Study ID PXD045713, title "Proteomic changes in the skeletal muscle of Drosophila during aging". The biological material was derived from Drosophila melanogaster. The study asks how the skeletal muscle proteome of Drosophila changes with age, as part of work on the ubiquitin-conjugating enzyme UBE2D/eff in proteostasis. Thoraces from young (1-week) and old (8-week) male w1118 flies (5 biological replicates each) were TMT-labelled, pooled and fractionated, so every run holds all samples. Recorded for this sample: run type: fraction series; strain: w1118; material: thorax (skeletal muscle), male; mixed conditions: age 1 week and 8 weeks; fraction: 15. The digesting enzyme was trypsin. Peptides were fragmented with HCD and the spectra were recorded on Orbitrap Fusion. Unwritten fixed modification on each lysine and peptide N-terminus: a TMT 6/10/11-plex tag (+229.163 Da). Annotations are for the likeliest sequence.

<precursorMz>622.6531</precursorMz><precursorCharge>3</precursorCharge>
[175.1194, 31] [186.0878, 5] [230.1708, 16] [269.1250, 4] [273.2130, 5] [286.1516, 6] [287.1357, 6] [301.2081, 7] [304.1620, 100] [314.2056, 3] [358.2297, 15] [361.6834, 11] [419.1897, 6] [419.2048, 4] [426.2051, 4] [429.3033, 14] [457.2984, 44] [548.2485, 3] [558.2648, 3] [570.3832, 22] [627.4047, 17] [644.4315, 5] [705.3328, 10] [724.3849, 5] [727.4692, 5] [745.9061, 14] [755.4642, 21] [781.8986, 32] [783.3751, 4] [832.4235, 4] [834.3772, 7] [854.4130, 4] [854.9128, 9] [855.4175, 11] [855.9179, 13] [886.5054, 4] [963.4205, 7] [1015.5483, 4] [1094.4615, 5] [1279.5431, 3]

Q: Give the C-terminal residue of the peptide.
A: R = arginine.

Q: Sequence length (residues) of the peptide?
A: The peptide has 14 residues.

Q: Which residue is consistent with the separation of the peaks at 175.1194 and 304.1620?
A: It works out to 129.0426, which fits glutamate (E) (residue mass 129.0426).

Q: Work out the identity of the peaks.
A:
304.16  y2
457.30  b3
781.90  b12²⁺
175.12  y1
570.38  b4
755.46  b6
627.40  b5
230.17  cleaved tag
358.23  b2
429.30  a3
361.68  y5²⁺
705.33  y11²⁺
301.21  b1
963.42  y7-NH3
834.38  y6-NH3
419.19  y3
287.14  y2-NH3
286.15  y2-H2O
273.21  a1
727.47  a6
1094.46  y8-NH3
724.38  b11²⁺
186.09  internal GQ
783.38  y13²⁺
419.20  internal FRD
426.21  y6²⁺
1015.55  b8
886.51  b7
548.25  internal EFRD
558.26  y4-NH3
1279.54  y10-NH3

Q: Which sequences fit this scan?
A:
- AGVLGQMEEFRDER	almost certain, 99%

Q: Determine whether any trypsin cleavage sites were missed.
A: Cleavage was missed after R11, for a total of 1.

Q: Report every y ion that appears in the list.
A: y1, y2, y3, y5, y6, y11 and y13.

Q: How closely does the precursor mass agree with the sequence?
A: Calculated m/z 622.6508 implies an error of +3.8 ppm.

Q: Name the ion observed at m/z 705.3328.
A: The peak at m/z 705.3328 belongs to y11²⁺, i.e. the last 11 residues (LGQMEEFRDER), charge 2+.